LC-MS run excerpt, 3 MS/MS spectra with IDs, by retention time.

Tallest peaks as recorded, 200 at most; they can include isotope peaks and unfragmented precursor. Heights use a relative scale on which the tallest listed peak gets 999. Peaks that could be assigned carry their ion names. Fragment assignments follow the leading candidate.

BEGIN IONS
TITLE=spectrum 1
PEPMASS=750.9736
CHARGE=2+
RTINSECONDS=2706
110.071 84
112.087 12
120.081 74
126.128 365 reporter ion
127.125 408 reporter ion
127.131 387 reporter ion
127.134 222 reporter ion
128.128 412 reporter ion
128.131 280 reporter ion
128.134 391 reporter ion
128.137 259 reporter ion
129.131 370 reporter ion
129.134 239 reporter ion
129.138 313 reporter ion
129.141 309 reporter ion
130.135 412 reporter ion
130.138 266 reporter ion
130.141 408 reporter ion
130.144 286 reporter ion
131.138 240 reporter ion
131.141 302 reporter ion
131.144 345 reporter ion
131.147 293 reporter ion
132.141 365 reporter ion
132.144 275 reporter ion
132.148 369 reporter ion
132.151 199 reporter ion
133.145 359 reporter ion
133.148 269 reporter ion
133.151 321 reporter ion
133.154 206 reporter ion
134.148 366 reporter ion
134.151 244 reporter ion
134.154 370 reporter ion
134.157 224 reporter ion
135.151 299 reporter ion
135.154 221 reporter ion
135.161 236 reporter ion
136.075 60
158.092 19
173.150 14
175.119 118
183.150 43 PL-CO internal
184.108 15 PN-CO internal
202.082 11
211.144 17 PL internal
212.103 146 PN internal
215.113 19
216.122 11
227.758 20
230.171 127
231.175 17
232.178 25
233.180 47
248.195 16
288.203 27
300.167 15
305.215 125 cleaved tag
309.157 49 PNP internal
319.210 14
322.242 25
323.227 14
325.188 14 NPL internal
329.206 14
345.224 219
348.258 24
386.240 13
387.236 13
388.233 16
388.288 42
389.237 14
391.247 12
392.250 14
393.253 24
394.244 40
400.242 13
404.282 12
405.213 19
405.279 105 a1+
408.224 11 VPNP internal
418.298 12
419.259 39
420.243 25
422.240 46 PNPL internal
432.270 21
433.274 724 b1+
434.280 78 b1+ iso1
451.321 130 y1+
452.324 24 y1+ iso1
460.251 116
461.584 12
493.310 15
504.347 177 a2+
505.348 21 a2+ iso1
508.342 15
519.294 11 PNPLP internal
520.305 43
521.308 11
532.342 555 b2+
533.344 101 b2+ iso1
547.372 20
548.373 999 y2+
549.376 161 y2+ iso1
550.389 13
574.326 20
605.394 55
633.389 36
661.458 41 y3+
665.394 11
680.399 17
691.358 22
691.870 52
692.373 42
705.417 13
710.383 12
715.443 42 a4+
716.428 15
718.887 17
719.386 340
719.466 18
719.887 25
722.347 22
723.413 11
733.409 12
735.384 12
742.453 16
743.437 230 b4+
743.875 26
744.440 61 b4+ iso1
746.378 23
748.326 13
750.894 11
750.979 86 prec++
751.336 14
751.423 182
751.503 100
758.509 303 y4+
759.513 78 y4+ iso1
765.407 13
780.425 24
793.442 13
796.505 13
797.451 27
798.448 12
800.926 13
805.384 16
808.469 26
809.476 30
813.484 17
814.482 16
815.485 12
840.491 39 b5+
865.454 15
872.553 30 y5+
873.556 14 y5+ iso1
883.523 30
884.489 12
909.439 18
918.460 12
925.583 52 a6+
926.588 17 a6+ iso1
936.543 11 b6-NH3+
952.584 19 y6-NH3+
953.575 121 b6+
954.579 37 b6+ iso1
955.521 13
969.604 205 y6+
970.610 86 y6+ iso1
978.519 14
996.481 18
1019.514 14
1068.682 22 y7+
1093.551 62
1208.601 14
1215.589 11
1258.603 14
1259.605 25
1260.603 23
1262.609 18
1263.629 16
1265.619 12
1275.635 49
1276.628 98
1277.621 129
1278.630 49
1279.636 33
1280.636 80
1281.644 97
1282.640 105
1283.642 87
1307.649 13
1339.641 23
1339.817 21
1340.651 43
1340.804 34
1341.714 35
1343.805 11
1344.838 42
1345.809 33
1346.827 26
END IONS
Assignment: [TMTpro]-QVPNPLPK[TMTpro]
Reliability: 99%
Modifications: a TMTpro tag on the N-terminus and a TMTpro tag on K8 | Formula: C57[13C]14H119N13[15N]4O17 | Share of listed intensity explained: 79% | Bond coverage: 7 of 7

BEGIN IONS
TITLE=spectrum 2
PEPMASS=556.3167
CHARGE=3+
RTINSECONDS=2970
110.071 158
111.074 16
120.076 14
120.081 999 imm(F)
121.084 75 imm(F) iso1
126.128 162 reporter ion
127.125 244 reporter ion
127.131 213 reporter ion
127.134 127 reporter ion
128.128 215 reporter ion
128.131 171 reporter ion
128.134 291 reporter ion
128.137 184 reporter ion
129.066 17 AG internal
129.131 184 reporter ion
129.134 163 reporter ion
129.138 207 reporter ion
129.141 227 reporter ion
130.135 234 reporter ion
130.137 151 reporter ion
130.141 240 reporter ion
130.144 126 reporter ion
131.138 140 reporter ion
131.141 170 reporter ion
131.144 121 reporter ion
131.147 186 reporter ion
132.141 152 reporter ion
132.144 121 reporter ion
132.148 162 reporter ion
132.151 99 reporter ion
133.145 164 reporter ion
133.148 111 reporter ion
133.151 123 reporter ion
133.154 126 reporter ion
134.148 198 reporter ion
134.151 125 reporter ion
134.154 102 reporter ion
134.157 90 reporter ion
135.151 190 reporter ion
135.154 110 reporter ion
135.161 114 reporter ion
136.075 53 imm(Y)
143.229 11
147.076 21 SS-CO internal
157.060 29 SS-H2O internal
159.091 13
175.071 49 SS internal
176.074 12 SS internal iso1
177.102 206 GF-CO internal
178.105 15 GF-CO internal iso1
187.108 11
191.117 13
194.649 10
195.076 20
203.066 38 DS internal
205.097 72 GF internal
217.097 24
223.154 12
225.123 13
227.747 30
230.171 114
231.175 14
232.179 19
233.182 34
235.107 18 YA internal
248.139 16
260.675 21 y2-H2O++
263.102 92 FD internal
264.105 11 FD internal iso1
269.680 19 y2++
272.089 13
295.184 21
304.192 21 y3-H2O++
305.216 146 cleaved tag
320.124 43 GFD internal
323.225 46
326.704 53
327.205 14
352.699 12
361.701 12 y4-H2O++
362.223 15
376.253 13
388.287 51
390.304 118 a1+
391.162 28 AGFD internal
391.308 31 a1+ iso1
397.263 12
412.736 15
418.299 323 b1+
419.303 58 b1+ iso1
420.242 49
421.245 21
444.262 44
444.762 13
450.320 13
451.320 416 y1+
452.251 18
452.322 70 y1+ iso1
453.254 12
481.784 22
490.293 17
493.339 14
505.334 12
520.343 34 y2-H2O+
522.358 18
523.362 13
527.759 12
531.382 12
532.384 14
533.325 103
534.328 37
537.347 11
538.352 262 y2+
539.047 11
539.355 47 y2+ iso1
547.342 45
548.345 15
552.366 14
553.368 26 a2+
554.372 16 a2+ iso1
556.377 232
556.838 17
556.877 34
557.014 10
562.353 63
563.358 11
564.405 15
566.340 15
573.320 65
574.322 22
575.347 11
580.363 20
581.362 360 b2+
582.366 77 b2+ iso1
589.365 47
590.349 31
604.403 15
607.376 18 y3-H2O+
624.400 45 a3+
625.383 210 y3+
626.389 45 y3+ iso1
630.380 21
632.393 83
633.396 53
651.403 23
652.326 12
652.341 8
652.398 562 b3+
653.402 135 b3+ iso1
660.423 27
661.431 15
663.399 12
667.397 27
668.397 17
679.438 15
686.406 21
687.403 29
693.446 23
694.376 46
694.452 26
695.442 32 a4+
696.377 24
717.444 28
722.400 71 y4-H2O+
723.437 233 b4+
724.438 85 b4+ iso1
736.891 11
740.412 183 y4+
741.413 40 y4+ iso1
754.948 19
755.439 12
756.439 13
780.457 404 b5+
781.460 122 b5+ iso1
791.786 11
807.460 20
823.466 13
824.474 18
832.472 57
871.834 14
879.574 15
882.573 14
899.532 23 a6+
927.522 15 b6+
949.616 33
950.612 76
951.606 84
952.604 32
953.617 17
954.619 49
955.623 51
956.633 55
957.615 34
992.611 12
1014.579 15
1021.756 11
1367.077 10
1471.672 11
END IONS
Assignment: [TMTpro]-IYAAGFDSSK[TMTpro]
Reliability: 99%
Modifications: a TMTpro tag on the N-terminus and a TMTpro tag on K10 | Formula: C64[13C]14H121N13[15N]4O22 | Share of listed intensity explained: 79% | Bond coverage: 9 of 9

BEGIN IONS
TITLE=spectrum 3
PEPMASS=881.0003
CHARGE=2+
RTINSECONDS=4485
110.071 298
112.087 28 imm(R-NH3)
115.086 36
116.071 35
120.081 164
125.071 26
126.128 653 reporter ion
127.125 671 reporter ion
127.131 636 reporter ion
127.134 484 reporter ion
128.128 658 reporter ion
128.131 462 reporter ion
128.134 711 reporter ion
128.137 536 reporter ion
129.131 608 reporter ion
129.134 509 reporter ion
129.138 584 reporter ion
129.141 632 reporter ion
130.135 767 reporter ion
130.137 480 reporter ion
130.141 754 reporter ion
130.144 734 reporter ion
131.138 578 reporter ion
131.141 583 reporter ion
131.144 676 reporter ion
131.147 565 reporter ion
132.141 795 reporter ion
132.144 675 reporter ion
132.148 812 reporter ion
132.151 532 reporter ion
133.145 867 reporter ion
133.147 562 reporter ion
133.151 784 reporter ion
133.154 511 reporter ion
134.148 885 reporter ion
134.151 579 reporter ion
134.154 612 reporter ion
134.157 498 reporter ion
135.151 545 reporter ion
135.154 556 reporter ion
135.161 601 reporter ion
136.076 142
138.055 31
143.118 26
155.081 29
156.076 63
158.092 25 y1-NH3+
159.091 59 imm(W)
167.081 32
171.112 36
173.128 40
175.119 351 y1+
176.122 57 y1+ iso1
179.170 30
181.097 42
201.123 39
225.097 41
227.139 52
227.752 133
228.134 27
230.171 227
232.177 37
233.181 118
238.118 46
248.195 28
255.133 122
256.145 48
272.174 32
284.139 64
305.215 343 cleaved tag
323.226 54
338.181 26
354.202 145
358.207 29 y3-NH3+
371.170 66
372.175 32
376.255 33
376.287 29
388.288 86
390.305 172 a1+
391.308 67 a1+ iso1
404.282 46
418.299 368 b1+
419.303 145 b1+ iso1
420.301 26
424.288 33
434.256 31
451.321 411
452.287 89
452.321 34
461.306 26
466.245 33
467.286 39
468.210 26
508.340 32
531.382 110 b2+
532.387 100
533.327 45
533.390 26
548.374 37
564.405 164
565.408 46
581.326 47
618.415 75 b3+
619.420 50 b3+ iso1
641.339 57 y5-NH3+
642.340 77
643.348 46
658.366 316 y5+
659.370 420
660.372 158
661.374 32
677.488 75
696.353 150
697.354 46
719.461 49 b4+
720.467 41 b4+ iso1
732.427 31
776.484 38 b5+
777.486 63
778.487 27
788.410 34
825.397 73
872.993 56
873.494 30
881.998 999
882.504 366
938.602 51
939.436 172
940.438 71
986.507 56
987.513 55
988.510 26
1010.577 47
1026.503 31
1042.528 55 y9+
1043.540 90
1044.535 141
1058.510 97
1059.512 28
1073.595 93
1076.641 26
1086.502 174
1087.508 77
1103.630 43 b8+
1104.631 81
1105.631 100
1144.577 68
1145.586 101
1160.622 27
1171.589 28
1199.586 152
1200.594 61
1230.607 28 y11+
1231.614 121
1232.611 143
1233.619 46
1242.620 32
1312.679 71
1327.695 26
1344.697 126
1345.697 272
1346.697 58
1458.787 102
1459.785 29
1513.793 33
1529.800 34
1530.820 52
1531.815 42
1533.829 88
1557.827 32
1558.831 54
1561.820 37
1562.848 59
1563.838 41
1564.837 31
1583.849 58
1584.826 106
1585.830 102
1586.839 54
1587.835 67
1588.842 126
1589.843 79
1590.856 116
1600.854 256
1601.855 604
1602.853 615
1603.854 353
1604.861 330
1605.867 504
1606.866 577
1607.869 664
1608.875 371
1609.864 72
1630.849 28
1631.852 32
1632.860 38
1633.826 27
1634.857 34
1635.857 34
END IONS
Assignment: [TMTpro]-LLSTGPTEPWSIR
Reliability: 90%
Modifications: a TMTpro tag on the N-terminus | Formula: C74[13C]7H130N18[15N]2O23 | Share of listed intensity explained: 62% | Bond coverage: 7 of 12

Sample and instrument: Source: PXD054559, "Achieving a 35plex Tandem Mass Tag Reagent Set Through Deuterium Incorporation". The sample analysed here came from Homo sapiens. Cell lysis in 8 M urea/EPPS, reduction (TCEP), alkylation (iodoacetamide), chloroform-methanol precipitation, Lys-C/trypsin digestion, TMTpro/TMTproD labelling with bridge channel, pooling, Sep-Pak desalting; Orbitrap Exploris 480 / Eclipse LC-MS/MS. The digestion used trypsin. For these spectra the fragmentation method was HCD.